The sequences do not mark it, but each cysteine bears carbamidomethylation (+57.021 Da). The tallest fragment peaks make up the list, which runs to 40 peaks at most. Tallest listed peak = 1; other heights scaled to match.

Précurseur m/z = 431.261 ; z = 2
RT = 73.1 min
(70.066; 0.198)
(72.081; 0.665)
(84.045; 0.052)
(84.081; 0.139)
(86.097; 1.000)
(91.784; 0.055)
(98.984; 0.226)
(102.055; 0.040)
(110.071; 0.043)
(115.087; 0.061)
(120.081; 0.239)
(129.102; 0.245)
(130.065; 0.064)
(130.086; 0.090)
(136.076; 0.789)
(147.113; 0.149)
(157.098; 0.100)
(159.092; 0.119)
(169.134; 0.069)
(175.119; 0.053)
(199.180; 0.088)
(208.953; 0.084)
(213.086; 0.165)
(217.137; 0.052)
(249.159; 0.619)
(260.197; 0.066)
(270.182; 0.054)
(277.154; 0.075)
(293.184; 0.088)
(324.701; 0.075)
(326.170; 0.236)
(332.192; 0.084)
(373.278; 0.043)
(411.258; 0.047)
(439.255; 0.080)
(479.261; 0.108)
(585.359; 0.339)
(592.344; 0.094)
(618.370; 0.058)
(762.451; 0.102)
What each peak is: 147.113 y1 +K, 332.192 y4 +GGA, 479.261 y5 +F, 592.344 y6 +L, 762.451 y8 +GL, 157.098 b2 +VG, 270.182 b3 +L, 130.086 y1-NH3, 129.102 a2, 72.081 imm V, 84.081 imm K-NH3, 86.097 imm L/I, 120.081 imm F
Ranked matches: {"VGLLFGGAK": "fairly high"}
Elemental formula: C41H68N10O10 | Theoretical neutral mass: 860.5120 Da | Intensity explained: 44% | Bond coverage: 6 of 8 | Neutral mass: 860.507 Da | Order taken from the database: G6-A8

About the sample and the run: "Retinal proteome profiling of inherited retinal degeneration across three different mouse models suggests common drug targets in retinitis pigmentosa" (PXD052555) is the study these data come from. The specimen is from Mus musculus. Sample details: material: retina; genotype: Pde6b rd10 homozygous; health: retinitis pigmentosa model; time: postnatal day 38; setting: dark rearing to postnatal day 28, then cyclic light rearing for 9 days; sex: male. The proteins underwent trypsin digestion. The measurements used Q Exactive as the mass spectrometer and HCD for fragmentation.